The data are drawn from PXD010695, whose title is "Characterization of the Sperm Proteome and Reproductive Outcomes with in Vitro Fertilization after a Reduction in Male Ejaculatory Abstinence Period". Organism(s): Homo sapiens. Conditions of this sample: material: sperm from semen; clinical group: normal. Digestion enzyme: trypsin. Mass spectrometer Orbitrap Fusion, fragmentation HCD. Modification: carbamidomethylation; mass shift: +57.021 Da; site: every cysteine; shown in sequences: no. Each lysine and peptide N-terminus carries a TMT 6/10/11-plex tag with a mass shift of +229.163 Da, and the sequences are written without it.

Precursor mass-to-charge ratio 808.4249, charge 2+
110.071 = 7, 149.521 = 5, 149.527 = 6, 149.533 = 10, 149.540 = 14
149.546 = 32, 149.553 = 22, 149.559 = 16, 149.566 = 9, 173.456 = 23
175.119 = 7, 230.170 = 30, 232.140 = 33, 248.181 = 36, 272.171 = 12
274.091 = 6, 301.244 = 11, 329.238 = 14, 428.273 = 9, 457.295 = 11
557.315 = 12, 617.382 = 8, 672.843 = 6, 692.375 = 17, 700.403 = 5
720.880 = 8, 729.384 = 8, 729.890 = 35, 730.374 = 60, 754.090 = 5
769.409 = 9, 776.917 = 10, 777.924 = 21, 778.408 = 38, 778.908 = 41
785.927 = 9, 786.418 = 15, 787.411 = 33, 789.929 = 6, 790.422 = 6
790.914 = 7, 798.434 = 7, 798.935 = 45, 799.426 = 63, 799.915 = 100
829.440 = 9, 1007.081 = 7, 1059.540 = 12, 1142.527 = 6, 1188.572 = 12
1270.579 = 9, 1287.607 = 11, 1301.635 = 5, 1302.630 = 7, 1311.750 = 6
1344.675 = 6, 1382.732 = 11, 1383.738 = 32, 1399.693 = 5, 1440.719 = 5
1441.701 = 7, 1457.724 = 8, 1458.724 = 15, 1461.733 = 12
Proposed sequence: VQGWETEERPR, 99%
Elemental formula: C67[13C]4H111N20[15N]O22
Calculated monoisotopic mass: 1614.8317 Da
Matched intensity: 35%
Source protein: Peroxiredoxin-4 (PRDX4, Q13162)
Taxon: Homo sapiens
Specificity: one end was not made by the enzyme
Order not fixed by the main ion series: G3-W4, T6-E7
Annotated peaks:
m/z 175.119: y1+ +R
m/z 272.171: y2+ +P
m/z 428.273: y3+ +R
m/z 557.315: y4+ +E
m/z 787.411: y6+ +TE
m/z 1287.607: y10+
m/z 329.238: b1+ +V
m/z 457.295: b2+ +Q
m/z 700.403: b4+ +GW
m/z 829.440: b5+ +E
m/z 1059.540: b7+ +TE
m/z 1188.572: b8+ +E
m/z 1344.675: b9+ +R
m/z 672.843: b9++
m/z 1142.527: y9-NH3+
m/z 1270.579: y10-NH3+
m/z 301.244: a1+
m/z 799.426: prec-H2O++
m/z 799.915: prec-NH3++
m/z 230.170: tag ion